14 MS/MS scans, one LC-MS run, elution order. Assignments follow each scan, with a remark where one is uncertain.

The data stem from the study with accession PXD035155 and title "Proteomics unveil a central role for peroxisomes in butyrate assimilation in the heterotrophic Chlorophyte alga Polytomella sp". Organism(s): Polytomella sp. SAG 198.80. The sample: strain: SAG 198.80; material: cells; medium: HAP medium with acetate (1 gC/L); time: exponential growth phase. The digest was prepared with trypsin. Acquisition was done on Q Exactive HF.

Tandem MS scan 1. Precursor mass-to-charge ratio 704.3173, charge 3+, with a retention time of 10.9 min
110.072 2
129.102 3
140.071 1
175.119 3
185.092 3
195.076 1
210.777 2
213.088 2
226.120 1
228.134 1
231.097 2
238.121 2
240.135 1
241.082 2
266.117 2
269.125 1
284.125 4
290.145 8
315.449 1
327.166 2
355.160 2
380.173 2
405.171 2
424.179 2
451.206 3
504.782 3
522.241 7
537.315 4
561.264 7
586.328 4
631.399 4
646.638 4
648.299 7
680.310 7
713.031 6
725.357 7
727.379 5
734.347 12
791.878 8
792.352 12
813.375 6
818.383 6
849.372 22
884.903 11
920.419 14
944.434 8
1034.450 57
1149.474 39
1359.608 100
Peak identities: immonium H at 110.072 | y1 at 175.119 | b2-H2O at 213.088 | b2 at 231.097 | b3-H2O at 284.125 | y2 at 290.145 | b4-H2O at 355.160 | y3 at 405.171 | y5 at 561.264 | y6 at 648.299 | y15 2+ at 680.310 | y8 at 792.352 | y10 at 920.419 | y12 at 1034.450 | y13 at 1149.474 | y15 at 1359.608
Peptide matches:
#1 ETAANAGHPIN(+0.98)GGAGSGSGVDDR, 90%

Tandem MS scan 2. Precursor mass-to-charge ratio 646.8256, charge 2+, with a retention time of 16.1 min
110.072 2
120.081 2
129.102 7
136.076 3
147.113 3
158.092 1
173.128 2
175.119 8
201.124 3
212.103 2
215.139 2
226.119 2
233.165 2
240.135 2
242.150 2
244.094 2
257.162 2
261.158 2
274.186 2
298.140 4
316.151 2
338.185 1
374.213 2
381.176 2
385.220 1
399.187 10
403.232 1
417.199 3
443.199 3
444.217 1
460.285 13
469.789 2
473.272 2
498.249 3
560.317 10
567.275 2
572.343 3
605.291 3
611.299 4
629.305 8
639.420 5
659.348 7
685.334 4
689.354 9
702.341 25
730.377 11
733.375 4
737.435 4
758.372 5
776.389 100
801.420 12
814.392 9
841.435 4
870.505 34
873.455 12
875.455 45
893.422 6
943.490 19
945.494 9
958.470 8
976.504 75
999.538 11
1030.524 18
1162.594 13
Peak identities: y1-NH3 at 158.092 | int. SI-CO at 173.128 | y1 at 175.119 | int. SI at 201.124 | int. IT at 215.139 | b3-H2O at 298.140 | b3 at 316.151 | y3 at 374.213 | b4-H2O at 399.187 | b4 at 417.199 | y4-NH3 at 444.217 | b5-H2O at 498.249 | y5 at 560.317 | y6 at 689.354 | y7-H2O at 758.372 | y7 at 776.389 | y8 at 875.455 | y9 at 976.504
Peptide matches:
#1 DSITVSEVSQAR with an M+1 precursor, 99%

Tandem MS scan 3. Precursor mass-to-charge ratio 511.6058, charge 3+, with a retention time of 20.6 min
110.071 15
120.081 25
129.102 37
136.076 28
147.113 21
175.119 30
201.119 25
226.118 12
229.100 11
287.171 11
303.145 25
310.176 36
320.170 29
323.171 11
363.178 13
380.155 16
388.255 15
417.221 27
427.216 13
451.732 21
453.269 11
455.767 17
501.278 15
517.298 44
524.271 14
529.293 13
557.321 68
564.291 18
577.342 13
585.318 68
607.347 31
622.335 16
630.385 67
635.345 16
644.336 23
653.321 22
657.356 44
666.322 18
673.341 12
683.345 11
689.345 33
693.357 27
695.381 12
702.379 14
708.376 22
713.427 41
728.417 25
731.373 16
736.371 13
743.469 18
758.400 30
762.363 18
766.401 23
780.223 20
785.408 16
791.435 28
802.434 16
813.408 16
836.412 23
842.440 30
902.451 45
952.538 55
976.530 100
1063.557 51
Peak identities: y1-H2O at 129.102 | immonium Y at 136.076 | y1 at 147.113 | b3 at 226.118 | y2 at 310.176 | y4 at 524.271 | b7 at 653.321 | b13 2+ at 693.357 | y12 2+ at 702.379 | b8 at 766.401 | y8 at 976.530
Peptide matches:
#1 AGPSDKPLIEVDYK with an M+1 precursor, 99%

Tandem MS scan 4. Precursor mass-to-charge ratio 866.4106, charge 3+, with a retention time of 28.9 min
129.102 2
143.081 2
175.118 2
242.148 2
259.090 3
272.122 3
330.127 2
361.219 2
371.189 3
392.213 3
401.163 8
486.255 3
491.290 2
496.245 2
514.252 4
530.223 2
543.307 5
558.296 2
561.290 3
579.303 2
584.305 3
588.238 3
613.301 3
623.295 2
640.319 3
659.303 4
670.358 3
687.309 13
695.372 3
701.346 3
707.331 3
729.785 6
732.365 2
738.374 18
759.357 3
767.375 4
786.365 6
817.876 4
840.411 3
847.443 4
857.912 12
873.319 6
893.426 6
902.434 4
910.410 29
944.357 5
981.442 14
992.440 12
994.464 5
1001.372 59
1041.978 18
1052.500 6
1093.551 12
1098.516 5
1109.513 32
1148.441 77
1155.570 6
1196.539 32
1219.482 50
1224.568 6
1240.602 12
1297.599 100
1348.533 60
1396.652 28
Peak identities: b2 at 143.081 | y1 at 175.118 | int. EE at 259.090 | b3 at 272.122 | int. AEE at 330.127 | y3 at 361.219 | b4 at 401.163 | a5 at 486.255 | b5-H2O at 496.245 | b5 at 514.252 | y6 at 738.374 | y15 2+ at 767.375 | y16 2+ at 817.876 | y8 at 910.410 | y9 at 981.442 | y19 2+ at 992.440 | b20-H2O 2+ at 994.464 | y20 2+ at 1041.978 | y10 at 1052.500 | y21 2+ at 1098.516 | y11 at 1109.513 | y12 at 1196.539 | y13 at 1297.599 | y14 at 1396.652
Peptide matches:
#1 AAEEIVYGETHVTSGAAGDFTEVSR with an M+1 precursor, 99%

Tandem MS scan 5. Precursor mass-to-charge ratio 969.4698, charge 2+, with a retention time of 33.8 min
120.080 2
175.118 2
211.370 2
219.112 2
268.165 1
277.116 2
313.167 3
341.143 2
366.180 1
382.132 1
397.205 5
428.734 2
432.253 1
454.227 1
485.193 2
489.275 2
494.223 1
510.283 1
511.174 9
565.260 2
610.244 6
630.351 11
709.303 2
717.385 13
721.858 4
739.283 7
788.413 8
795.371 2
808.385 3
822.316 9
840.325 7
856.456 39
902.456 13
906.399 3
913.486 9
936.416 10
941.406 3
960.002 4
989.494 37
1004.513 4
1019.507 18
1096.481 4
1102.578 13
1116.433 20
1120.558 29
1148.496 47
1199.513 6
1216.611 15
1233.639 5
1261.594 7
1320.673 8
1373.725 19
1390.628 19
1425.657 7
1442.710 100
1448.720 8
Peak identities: immonium F at 120.080 | y1 at 175.118 | b2 at 219.112 | int. PEN at 341.143 | b3 at 366.180 | int. PENL at 454.227 | y6 at 630.351 | y7 at 717.385 | y14 2+ at 721.858 | y8 at 788.413 | y9 at 902.456 | y10 at 989.494 | y11 at 1102.578 | y12 at 1216.611 | y14 at 1442.710
Peptide matches:
#1 AFFEPENLSNASPATVSR with an M+1 precursor, 99%

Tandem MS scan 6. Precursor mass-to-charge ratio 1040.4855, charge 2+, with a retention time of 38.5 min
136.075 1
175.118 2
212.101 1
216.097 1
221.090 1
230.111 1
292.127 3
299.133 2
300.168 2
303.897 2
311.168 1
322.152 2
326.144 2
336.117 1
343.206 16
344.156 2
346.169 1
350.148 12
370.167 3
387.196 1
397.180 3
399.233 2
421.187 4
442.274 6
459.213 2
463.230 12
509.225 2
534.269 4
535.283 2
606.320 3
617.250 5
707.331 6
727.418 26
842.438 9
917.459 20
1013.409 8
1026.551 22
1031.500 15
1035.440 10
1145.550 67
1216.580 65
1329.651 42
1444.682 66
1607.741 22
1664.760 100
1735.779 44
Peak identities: immonium Y at 136.075 | y1 at 175.118 | b3 at 216.097 | int. GY at 221.090 | int. AGY at 292.127 | b5-H2O at 326.144 | int. GYD at 336.117 | y3 at 343.206 | b5 at 344.156 | b6-H2O at 397.180 | y4 at 442.274 | y6 at 727.418 | y7 at 842.438 | y10 at 1145.550 | y11 at 1216.580 | y12 at 1329.651 | y13 at 1444.682 | y14 at 1607.741 | y15 at 1664.760 | y16 at 1735.779
Peptide matches:
#1 GSAGAAGYDLASSEDWVVPAR with an M+1 precursor, 99%

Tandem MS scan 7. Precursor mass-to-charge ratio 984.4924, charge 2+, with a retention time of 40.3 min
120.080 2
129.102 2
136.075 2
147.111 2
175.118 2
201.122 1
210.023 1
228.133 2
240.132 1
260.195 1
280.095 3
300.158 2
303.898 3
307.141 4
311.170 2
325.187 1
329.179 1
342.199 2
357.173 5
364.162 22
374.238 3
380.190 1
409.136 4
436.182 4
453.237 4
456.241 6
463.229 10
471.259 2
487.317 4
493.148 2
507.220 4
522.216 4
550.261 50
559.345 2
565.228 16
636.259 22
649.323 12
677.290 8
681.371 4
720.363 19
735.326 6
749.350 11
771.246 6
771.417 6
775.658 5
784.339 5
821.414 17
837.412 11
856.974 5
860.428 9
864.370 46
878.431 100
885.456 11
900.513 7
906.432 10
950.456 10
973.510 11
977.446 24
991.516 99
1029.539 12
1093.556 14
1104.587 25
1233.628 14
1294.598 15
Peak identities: y1-H2O at 129.102 | y1 at 147.111 | a2 at 201.122 | int. AGV at 228.133 | int. C(+47.98)K at 280.095 | y2 at 307.141 | a4 at 329.179 | b4 at 357.173 | y3 at 364.162 | int. C(+47.98)KE at 409.136 | int. GVC(+47.98)K at 436.182 | b5 at 456.241 | y4 at 463.229 | int. C(+47.98)KEI at 522.216 | y5 at 550.261 | y6 at 649.323 | y13 2+ at 681.371 | y7 at 720.363 | b7 at 735.326 | y8 at 821.414 | y9-H2O at 860.428 | b8 at 864.370 | y9 at 878.431 | y10-H2O at 973.510 | b9 at 977.446 | y10 at 991.516
Peptide matches:
#1 DLAGVC(+47.98)KEILGTAVSVGC(+57.02)K, 55%

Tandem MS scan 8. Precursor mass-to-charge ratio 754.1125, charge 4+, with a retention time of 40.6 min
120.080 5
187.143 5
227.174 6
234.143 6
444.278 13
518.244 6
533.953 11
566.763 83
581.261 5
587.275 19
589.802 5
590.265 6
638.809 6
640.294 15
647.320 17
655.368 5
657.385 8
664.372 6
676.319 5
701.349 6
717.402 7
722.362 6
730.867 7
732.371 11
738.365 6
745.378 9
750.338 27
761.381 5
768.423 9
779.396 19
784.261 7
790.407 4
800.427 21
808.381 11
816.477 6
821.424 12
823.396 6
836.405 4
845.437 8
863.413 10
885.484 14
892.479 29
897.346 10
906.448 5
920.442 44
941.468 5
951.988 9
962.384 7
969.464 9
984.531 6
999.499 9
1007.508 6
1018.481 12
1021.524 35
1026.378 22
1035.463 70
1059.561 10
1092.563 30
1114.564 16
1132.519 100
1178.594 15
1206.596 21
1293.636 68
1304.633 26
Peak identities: immonium F at 120.080 | y2 at 234.143 | y4 at 444.278 | y14 3+ at 533.953 | y10 2+ at 589.802 | y14-CH4SO 2+ at 768.423 | b6 at 784.261 | y14 2+ at 800.427 | y7 at 821.424 | y16 2+ at 885.484 | b7 at 897.346 | b8 at 1026.378 | y10 at 1178.594
Peptide matches:
#1 KDMM(+31.99)DMLEFAGLHGVKPM(+15.99)IETFPLSK, 15%
#2 KDM(+31.99)MDMLEFAGLHGVKPM(+15.99)IETFPLSK, 15%
#3 KDMMDM(+31.99)LEFAGLHGVKPM(+15.99)IETFPLSK, 10%
Positional isomers that this scan does not fully resolve.

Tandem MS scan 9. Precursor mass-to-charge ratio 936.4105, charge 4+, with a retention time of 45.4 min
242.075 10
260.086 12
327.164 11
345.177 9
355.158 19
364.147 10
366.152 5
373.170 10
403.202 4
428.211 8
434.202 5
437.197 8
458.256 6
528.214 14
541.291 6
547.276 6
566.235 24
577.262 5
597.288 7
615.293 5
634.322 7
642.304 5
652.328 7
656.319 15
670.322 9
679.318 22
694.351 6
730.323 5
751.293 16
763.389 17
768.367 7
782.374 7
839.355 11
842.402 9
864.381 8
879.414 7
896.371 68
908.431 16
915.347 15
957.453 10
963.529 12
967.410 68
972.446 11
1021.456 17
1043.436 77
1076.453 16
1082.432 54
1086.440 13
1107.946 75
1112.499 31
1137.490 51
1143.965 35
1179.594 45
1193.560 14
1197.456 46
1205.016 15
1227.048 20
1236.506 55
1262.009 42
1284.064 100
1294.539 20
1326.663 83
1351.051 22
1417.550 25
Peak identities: b3-H2O at 242.075 | b3 at 260.086 | a4 at 345.177 | b4-H2O at 355.158 | b4 at 373.170 | int. PDSK at 428.211 | y3 at 437.197 | int. PDSKL at 541.291 | y4 at 566.235 | b6-H2O at 597.288 | b6 at 615.293 | int. PDSKLD at 656.319 | y5 at 679.318 | y6 at 839.355 | y7 at 896.371 | y15 2+ at 915.347 | y8 at 967.410 | y9 at 1082.432 | y19 2+ at 1107.946 | y10 at 1197.456 | y21 2+ at 1236.506 | y12 at 1417.550
Peptide matches:
#1 N(+0.98)GSIIEPDSKLDWAANLSHQM(+15.99)GYDDAGC(+57.02)IEMMR with an M+1 precursor, 90%

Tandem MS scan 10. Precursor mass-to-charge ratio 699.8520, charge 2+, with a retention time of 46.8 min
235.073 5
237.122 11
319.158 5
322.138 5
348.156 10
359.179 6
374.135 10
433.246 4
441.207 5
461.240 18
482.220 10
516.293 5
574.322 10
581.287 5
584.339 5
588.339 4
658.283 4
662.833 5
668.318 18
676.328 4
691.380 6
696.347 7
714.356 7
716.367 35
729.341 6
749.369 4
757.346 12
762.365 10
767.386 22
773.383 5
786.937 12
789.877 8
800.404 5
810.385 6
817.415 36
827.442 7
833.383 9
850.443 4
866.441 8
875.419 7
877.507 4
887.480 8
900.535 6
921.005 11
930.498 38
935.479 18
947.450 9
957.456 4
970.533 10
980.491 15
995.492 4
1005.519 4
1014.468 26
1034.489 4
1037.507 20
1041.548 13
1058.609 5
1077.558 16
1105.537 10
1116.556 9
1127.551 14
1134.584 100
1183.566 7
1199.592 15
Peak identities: a2 at 237.122 | b3 at 322.138 | y2-H2O at 359.179 | y5 at 716.367 | y6 at 817.415 | y7 at 930.498 | y8 at 1077.558 | y9 at 1134.584
Peptide matches:
#1 TYGFLTPELW(+15.99)R, 70%

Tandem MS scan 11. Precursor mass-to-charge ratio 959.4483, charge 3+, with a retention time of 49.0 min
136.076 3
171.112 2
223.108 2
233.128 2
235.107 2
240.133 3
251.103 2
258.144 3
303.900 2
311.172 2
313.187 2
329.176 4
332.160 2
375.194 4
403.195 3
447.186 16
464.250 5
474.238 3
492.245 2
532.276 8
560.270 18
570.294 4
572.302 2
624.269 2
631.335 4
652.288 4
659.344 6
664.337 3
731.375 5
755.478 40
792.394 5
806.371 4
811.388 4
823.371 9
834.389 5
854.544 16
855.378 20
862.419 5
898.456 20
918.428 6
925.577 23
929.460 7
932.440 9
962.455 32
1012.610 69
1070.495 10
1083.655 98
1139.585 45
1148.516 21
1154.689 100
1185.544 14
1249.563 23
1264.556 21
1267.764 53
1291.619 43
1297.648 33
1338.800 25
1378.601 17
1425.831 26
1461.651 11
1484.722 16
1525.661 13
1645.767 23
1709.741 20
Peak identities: y9 2+ at 570.294 | y5 at 664.337 | y6 at 792.394 | y7 at 929.460 | y9 at 1139.585 | y11 at 1297.648
Peptide matches:
#1 C(+57.02)PDTGSGFIMGGPIWSAPIHQQDFVR with an M+3 precursor, 60%

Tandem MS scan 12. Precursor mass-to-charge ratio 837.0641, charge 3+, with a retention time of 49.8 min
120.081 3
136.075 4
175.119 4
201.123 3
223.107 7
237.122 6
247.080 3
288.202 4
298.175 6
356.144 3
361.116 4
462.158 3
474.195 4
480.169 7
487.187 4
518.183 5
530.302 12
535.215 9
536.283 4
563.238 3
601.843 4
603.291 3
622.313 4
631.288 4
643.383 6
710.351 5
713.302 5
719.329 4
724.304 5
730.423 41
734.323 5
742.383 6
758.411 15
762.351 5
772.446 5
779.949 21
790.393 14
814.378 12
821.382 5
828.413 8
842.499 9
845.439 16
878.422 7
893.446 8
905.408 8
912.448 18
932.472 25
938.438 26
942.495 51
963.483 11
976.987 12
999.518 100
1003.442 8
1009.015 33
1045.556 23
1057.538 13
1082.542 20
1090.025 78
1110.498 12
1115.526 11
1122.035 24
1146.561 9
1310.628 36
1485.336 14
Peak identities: immonium Y at 136.075 | y1 at 175.119 | a2 at 223.107 | y2 at 288.202 | int. LPS at 298.175 | int. NDM at 361.116 | b4-H2O at 462.158 | b4 at 480.169 | y4 at 530.302 | y11 2+ at 631.288 | y5 at 643.383 | b6 at 724.304 | y6 at 730.423 | y7-NH3 at 828.413 | y7 at 845.439 | y16 2+ at 893.446 | y8 at 942.495 | y9 at 999.518 | b9-H2O at 1003.442 | y10 at 1146.561
Peptide matches:
#1 SYNDMLPSILNN(+0.98)M(+15.99)GPDSLNQLR, 45%
#2 SYNDMLPSILN(+0.98)NM(+15.99)GPDSLNQLR, 25%
#3 SYNDMLPSILNNM(+15.99)GPDSLNQLR with an M+1 precursor, 20%
A deamidated peptide is hard to tell from a heavier isotope of the unmodified one.

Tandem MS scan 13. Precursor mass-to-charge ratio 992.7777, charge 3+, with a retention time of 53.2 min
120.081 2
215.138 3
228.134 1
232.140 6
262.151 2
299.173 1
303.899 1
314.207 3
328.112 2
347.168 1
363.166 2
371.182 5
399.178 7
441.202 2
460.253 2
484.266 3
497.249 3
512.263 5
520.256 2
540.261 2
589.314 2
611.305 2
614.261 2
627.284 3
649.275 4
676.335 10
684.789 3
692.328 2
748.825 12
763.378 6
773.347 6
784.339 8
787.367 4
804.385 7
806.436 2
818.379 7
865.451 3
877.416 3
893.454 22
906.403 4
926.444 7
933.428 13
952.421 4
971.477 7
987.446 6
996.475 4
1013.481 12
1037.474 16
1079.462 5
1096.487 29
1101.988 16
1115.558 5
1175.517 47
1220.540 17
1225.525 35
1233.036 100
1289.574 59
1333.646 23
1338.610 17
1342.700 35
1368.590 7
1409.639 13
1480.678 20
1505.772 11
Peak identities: immonium F at 120.081 | y2 at 232.140 | y3 at 347.168 | a4 at 371.182 | b4 at 399.178 | y4 at 460.253 | a5 at 484.266 | b5 at 512.263 | b6 at 627.284 | b12 2+ at 649.275 | y6 at 676.335 | b13 2+ at 684.789 | b14 2+ at 748.825 | b15 2+ at 784.339 | y7-NH3 at 787.367 | y7 at 804.385 | y8 at 933.428 | y19 2+ at 1037.474 | y9-NH3 at 1079.462 | y9 at 1096.487 | y20 2+ at 1101.988 | y21 2+ at 1175.517 | y10 at 1225.525 | y22 2+ at 1233.036 | y23 2+ at 1289.574 | y11 at 1338.610 | b13 at 1368.590 | y12 at 1409.639 | y13 at 1480.678
Peptide matches:
#1 GFGHIDFETAEAAQAALEYEQSELDGR + a sodium ion in place of a proton (+21.982 Da) (site open), 90%

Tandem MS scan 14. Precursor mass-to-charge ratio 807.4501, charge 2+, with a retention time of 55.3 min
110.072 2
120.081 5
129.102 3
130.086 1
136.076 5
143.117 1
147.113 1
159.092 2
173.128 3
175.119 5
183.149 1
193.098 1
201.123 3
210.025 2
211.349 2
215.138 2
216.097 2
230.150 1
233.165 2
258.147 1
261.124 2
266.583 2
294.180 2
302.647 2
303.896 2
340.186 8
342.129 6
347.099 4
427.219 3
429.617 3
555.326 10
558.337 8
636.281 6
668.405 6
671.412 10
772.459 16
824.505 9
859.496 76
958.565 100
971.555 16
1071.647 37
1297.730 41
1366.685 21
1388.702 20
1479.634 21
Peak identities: a2 at 173.128 | y1 at 175.119 | b2 at 201.123 | int. TL at 215.138 | int. PEI at 340.186 | int. DPE at 342.129 | y6 at 558.337 | y7 at 671.412 | y8 at 772.459 | y9 at 859.496 | y10 at 958.565 | y11 at 1071.647 | y13 at 1297.730
Peptide matches:
#1 SLDPEIVSTLAAAVAR with an M+1 precursor, 99%